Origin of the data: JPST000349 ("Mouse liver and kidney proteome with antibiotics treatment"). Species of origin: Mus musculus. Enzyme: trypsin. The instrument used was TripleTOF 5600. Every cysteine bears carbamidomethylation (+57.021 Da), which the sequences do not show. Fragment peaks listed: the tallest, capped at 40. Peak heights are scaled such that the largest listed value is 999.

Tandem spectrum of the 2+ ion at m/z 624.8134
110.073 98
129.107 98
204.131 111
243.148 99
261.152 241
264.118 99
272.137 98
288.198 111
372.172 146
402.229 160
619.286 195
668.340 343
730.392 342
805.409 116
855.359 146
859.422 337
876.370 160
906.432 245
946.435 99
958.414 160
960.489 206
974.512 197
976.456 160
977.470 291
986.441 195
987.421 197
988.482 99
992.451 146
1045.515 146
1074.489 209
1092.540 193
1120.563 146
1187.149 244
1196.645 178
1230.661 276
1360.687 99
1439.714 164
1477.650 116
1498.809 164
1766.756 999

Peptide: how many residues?
The peptide is 11 residues long.

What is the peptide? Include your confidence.
RMSLIEEEGGK - 0.98

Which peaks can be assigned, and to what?
mz,ion
730.392,b6
859.422,b7
261.152,y3
960.489,a8
1092.540,y10
1045.515,b9
204.131,y2
988.482,b8
243.148,y3-H2O

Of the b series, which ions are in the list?
b6, b7, b8 and b9.

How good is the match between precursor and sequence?
Calc. m/z 624.8163, error -4.6 ppm.

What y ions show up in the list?
y2, y3 and y10.